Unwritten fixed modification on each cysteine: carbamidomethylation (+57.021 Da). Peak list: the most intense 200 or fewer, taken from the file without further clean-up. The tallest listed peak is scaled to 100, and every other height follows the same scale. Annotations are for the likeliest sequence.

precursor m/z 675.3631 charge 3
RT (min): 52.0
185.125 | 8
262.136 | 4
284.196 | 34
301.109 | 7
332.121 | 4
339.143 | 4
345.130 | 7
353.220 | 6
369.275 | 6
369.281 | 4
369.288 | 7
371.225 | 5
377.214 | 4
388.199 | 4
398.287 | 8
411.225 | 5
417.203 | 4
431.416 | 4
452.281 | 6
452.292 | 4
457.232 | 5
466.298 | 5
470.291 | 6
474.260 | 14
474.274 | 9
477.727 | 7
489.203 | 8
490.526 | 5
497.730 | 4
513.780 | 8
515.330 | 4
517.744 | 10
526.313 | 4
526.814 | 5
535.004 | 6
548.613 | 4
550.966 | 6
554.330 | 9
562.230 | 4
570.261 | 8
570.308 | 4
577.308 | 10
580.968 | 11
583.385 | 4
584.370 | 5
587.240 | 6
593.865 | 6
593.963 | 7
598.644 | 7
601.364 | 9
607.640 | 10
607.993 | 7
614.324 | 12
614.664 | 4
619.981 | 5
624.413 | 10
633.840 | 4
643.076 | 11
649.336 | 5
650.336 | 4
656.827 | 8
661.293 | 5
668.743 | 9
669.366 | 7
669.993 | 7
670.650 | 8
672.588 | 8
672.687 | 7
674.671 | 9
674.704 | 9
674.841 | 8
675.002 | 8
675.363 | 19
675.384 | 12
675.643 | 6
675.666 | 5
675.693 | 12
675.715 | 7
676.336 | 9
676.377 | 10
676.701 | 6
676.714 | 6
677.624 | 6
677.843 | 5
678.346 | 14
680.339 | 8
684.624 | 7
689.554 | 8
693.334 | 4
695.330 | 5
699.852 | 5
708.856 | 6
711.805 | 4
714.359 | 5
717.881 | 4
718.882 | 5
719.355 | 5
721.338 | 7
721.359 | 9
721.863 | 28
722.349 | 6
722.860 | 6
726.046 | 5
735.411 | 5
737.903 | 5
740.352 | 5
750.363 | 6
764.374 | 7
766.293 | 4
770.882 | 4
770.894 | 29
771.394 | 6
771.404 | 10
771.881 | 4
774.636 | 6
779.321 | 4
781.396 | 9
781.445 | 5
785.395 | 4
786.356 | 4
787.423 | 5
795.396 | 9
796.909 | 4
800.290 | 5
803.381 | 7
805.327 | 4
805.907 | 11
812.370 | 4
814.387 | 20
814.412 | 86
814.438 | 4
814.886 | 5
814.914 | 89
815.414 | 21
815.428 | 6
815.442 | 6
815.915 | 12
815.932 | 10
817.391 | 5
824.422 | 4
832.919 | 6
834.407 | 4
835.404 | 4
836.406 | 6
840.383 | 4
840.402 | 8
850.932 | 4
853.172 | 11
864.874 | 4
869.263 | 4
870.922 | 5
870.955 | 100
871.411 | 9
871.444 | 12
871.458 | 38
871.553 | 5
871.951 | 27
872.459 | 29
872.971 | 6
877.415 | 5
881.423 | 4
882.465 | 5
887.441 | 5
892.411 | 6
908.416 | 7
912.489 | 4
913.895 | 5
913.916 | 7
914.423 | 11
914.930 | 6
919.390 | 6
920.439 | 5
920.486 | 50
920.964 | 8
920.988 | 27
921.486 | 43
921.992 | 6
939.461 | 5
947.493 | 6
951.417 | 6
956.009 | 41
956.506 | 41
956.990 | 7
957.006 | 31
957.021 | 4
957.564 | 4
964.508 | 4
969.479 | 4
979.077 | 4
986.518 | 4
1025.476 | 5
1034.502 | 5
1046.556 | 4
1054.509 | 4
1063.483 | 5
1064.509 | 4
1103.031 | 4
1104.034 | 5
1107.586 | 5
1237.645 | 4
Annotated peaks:
262.14	y2 +DK
834.41	y7
947.49	y8 +L
1046.56	y9 +V
649.34	y12^2 +GHG
677.84	y13^2 +G
721.36	y14^2 +S
770.89	y15^2 +V
814.41	y16^2 +S
870.96	y17^2 +L
580.97	y17^3
920.49	y18^2 +V
956.01	y19^2 +A
185.13	b2 +IA
284.20	b3 +V
583.39	b6 +LSV
470.29	y4-H2O
817.39	y7-NH3
805.91	y16-NH3^2
466.30	b5-H2O
872.97	b18-H2O^2
669.37	precursor-H2O^3
675.36	precursor^3
339.14	internal SGGH
457.23	internal DLLD
771.39	y15^2 13C
814.91	y16^2 13C
815.41	y16^2 13C2
815.92	y16^2 13C3
835.40	y7 13C
871.46	y17^2 13C
920.99	y18^2 13C
921.49	y18^2 13C2
921.99	y18^2 13C3
956.51	y19^2 13C
957.01	y19^2 13C2
Sequence: IAVLSVSGGHGVLCADLLDK
Reliability: 90%
Runners-up: -
Mods: only the fixed ones
Molecular formula: C88H150N24O28S
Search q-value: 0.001
Protein: Acetate--CoA ligase [ADP-forming] II subunit alpha (NEF87_004163, A0ABY6HWH2)
Protein's organism: Candidatus Lokiarchaeum
Measured neutral mass: 2023.067 Da

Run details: Source species: Candidatus Lokiarchaeum ossiferum. Conditions of this sample: material: formaldehyde-crosslinked cell lysate; treatment: anti-Lokiactin antibody pull-down; extract: immunoprecipitation, on-bead digest. Enzyme used for proteolysis: trypsin. Acquisition was done on timsTOF HT.